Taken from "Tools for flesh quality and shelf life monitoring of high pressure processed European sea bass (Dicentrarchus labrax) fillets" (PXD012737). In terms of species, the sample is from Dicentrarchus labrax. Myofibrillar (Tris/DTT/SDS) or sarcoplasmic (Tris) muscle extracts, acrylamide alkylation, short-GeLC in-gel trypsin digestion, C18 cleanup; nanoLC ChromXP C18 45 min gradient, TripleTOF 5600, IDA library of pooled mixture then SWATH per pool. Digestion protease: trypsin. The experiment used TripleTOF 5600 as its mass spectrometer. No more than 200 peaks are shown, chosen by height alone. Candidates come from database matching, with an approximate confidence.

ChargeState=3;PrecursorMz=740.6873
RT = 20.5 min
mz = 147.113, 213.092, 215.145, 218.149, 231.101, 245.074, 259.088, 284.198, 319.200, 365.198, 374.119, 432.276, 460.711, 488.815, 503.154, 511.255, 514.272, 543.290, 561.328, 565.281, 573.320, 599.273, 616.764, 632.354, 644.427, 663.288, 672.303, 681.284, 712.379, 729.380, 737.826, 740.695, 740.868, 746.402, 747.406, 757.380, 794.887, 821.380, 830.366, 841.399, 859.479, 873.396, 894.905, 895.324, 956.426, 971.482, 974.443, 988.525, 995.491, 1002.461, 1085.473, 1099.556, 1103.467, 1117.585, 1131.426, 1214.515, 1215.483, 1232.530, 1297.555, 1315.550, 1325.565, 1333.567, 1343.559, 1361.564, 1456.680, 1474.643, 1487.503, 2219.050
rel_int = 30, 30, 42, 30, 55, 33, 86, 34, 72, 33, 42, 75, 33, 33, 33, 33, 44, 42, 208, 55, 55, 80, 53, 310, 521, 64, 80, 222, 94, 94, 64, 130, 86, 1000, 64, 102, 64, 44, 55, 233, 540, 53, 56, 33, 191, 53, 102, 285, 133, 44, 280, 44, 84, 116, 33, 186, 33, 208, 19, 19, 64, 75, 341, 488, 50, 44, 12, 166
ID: ETTERLEDEEEINAELTAK (prob. 99%)
Modified residues: none
Neutral mass: 2219.040 Da
Order not shown by the fragments: E1-T2, T3-D8
Peak annotations:
| m/z | ion |
|---|---|
| 147.113 | y1 |
| 218.149 | y2 |
| 231.101 | b2 |
| 245.074 | int ED |
| 319.200 | y3 |
| 365.198 | y7-NH3(2+) |
| 374.119 | int EDE |
| 432.276 | y4 |
| 561.328 | y5 |
| 599.273 | b5-H2O |
| 616.764 | b10(2+) |
| 632.354 | y6 |
| 681.284 | b11(2+) |
| 729.380 | y7-NH3 |
| 737.826 | b12(2+) |
| 746.402 | y7 |
| 747.406 | y7 iso1 |
| 821.380 | b14-H2O(2+) |
| 830.366 | b14(2+) |
| 841.399 | b7-H2O |
| 859.479 | y8 |
| 894.905 | b15(2+) |
| 956.426 | b8-H2O |
| 971.482 | y9-NH3 |
| 974.443 | b8 |
| 988.525 | y9 |
| 995.491 | y17(2+) |
| 1085.473 | b9-H2O |
| 1099.556 | y10-H2O |
| 1103.467 | b9 |
| 1117.585 | y10 |
| 1214.515 | b10-H2O |
| 1215.483 | b10-NH3 |
| 1232.530 | b10 |
| 1333.567 | a11 |
| 1343.559 | b11-H2O |
| 1361.564 | b11 |
| 1474.643 | b12 |